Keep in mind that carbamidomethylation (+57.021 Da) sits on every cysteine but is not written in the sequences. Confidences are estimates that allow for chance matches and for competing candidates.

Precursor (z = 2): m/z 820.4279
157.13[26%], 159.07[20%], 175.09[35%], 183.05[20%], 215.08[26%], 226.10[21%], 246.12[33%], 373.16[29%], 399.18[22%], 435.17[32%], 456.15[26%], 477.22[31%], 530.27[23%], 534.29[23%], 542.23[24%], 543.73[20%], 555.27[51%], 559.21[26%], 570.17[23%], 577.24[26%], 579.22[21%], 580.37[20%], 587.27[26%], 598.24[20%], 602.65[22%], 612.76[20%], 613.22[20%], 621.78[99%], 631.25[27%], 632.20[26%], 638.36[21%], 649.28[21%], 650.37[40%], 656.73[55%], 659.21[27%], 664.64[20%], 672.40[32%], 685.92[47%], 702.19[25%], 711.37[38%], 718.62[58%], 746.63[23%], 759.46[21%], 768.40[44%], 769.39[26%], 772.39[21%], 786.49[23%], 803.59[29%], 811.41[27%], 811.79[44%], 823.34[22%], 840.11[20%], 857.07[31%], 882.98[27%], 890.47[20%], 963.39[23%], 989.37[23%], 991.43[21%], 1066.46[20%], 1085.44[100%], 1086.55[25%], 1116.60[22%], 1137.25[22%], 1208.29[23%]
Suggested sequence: [+42.0106]-VQERPPLEEMTLR (0.90)
Elemental formula: C70H118N20O23S
Intensity explained: 28%
Species: Trichodesmium erythraeum
Observed mass: 1638.841 Da
Order not shown by the fragments: V1-Q2, P5-E8, E9-L12
Assigned peaks: 1085.44 y9 | 621.78 y10²⁺ | 555.27 b4 | 685.92 y11²⁺ | 811.79 prec-H2O²⁺ | 175.09 y1 | 631.25 y5-H2O | 157.13 y1-H2O | 1086.55 y9 M+1 | 399.18 b3 | 991.43 b8 | 649.28 y5

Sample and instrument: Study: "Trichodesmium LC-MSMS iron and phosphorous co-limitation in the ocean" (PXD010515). This one is from Trichodesmium erythraeum IMS101. Proteins extracted, embedded in polyacrylamide tube gel, reduced, alkylated, trypsin digested, peptides extracted; label-free LC-MS/MS on Orbitrap Fusion. The sample: strain: IMS101. Peptides were generated by digestion with trypsin. Instrument: Orbitrap Fusion. Fragment masses are of low resolution, good to about 0.5 m/z.